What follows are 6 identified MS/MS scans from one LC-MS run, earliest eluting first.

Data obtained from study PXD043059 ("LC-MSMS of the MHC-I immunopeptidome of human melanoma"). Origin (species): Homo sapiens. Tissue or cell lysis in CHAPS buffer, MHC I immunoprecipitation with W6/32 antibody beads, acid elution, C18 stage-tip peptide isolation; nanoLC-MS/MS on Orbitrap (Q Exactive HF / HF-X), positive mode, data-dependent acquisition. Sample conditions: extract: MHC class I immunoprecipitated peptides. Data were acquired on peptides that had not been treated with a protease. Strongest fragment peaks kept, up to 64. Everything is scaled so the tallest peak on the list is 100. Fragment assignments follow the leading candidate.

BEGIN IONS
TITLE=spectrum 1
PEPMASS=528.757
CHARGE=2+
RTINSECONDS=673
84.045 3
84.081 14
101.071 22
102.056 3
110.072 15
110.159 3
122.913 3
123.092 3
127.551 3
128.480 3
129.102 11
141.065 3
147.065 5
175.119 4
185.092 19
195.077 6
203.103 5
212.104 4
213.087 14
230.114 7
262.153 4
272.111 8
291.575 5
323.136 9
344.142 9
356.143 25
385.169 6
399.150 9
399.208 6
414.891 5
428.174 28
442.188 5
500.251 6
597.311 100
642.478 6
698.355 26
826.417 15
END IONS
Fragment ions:
y1 175.119
y2 262.153
y3 399.208
y4 500.251
y5 597.311
y6 698.355
y7 826.417
b2-H2O 213.087
b4-H2O 442.188
a1 102.056
a2 203.103
int TQ-H2O 212.104
int TQ 230.114
immonium E-H2O 84.045
immonium Q 101.071
immonium H 110.072
Match: ETQTPTHSR, probability 0.99
Backbone bonds with an ion: 7 of 8
From protein: MKI67 FHA domain-interacting nucleolar phosphoprotein (NIFK, Q9BYG3)
Measured neutral mass: 1055.499 Da

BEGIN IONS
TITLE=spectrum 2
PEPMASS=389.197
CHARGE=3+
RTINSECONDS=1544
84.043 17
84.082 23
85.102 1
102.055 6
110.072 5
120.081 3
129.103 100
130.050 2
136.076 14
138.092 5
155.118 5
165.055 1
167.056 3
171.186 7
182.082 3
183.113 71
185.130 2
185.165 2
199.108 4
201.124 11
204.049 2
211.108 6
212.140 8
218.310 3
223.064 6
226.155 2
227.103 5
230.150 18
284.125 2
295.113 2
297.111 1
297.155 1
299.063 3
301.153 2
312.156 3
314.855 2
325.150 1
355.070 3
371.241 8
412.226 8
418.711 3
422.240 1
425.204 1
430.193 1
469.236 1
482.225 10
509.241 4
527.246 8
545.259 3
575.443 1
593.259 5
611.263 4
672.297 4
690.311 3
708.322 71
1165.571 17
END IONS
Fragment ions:
y1 182.082
y2 297.111
y3 425.204
y4 482.225
y5 611.263
y6 708.322
y7 2+ 418.711
y8 2+ 469.236
y5-H2O 593.259
y6-H2O 690.311
b2-H2O 211.108
b3-H2O 312.156
a1 102.055
a2 201.124
precursor 1165.571
int PEG 284.125
int GKD 301.153
int EGKD 430.193
int PEGKD 527.246
immonium K-NH3 84.082
immonium Y 136.076
Match: EVTKPEGKDY, probability 0.99
Backbone bonds with an ion: 8 of 9
From protein: Histone-binding protein RBBP7 (RBBP7, Q16576)
Measured neutral mass: 1164.569 Da

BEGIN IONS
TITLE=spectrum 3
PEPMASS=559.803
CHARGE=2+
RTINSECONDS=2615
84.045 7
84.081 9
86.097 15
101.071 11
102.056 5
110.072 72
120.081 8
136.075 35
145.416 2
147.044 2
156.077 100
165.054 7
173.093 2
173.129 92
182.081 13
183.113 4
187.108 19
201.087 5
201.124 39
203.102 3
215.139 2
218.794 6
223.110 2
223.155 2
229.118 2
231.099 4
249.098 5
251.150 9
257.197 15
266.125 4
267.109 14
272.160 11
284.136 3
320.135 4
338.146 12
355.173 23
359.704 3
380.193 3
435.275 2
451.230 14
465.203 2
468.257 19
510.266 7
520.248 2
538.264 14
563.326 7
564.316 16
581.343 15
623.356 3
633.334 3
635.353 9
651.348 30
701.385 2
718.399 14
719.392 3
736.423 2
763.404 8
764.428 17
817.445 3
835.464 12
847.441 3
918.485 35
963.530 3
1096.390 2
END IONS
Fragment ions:
y1 156.077
y2 284.136
y3 355.173
y4 468.257
y5 581.343
y6 718.399
y6 2+ 359.704
y7 847.441
y8 918.485
b2 201.124
b3 272.160
b5 538.264
b6 651.348
b7 764.428
b8 835.464
b9 963.530
y2-H2O 266.125
y2-NH3 267.109
y3-NH3 338.146
y4-NH3 451.230
y5-NH3 564.316
b2-H2O 183.113
b5-H2O 520.248
b6-H2O 633.334
a2 173.129
a5 510.266
a6 623.356
int AE-CO 173.093
int AE 201.087
int HL-CO 223.155
int HL 251.150
int EHL 380.193
int HLIA 435.275
immonium E-H2O 84.045
immonium L/I 86.097
immonium Q 101.071
immonium E 102.056
immonium H 110.072
Match: TVAEHLIAQH, probability 0.99
Backbone bonds with an ion: 8 of 9
From protein: COP9 signalosome complex subunit 6 (COPS6, Q7L5N1)
Measured neutral mass: 1117.591 Da

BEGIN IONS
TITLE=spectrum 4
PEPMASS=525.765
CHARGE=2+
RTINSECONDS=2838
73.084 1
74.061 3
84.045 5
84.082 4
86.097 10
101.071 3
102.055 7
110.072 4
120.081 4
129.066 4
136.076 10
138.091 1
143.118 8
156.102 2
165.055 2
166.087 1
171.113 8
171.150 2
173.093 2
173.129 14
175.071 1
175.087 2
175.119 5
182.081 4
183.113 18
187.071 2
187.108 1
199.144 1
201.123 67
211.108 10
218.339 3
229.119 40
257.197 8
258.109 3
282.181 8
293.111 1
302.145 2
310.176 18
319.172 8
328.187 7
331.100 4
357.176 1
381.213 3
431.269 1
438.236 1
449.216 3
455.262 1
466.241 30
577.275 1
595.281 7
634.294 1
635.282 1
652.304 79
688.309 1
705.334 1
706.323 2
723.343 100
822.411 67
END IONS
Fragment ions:
y1 175.119
y3 319.172
y4 466.241
y5 595.281
y6 652.304
y7 723.343
y8 822.411
b2 229.119
b3 328.187
y3-NH3 302.145
y4-NH3 449.216
y5-H2O 577.275
y6-H2O 634.294
y6-NH3 635.282
y7-H2O 705.334
y7-NH3 706.323
b2-H2O 211.108
b3-H2O 310.176
b4-H2O 381.213
b5-H2O 438.236
a1 102.055
a2 201.123
int AG-CO 101.071
int AG 129.066
int VA-CO 143.118
int VA 171.113
int VV-CO 171.150
int GE 187.071
int VV 199.144
int AGE 258.109
int VAGE 357.176
immonium E-H2O 84.045
immonium F 120.081
Match: EVVAGEFGSR, probability 0.99
Backbone bonds with an ion: 7 of 9
From protein: General transcription and DNA repair factor IIH helicase/translocase subunit XPB (ERCC3, P19447)
Measured neutral mass: 1049.515 Da

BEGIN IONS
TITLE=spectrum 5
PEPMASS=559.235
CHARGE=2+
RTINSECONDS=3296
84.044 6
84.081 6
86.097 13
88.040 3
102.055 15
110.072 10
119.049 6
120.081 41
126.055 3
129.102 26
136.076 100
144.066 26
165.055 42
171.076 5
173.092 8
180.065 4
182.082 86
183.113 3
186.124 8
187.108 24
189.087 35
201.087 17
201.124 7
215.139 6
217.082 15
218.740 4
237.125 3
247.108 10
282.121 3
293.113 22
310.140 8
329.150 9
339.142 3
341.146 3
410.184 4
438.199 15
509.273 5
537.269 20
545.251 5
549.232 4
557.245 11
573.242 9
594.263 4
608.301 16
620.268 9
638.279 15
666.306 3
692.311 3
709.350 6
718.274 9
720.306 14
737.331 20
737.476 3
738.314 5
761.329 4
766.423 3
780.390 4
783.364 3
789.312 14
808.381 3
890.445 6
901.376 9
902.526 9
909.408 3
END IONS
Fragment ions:
y1 182.082
y2 329.150
y5 594.263
y6 2+ 341.146
y7 738.314
y8 901.376
b2 217.082
b7 718.274
b8 789.312
y7-H2O 720.306
a1 88.040
a2 189.087
int GSHG 339.142
immonium H 110.072
immonium F 120.081
immonium Y 136.076
Match: DTYGSHGAFY, probability 0.99
Backbone bonds with an ion: 7 of 9
From protein: Glycoprotein endo-alpha-1,2-mannosidase-like protein (MANEAL, Q5VSG8)
Measured neutral mass: 1116.455 Da

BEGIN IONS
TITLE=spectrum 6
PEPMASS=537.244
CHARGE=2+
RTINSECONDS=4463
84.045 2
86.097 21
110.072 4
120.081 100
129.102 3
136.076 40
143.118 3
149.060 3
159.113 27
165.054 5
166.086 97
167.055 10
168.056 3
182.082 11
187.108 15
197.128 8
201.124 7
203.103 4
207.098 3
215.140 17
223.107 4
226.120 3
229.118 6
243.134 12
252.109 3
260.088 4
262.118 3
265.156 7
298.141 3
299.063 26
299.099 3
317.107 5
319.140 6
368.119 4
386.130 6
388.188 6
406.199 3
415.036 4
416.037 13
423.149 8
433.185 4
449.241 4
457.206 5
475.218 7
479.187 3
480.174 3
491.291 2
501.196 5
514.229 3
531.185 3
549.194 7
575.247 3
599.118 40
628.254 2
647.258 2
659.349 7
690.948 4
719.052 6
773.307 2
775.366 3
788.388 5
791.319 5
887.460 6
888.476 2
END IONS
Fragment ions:
y1 166.086
y2 265.156
b2 243.134
b3 406.199
b3-H2O 388.188
b4-H2O 475.218
b6-H2O 647.258
b8-H2O 791.319
a2 215.140
int SV-CO 159.113
int SV 187.108
int SGD 260.088
int SGDG 317.107
int YSGD 423.149
immonium E-H2O 84.045
immonium L/I 86.097
immonium F 120.081
immonium Y 136.076
Match: EIYSGDGSVF, probability 0.90
Backbone bonds with an ion: 4 of 9
From protein: Uncharacterized protein C5orf34 (C5orf34, Q96MH7)
Measured neutral mass: 1072.473 Da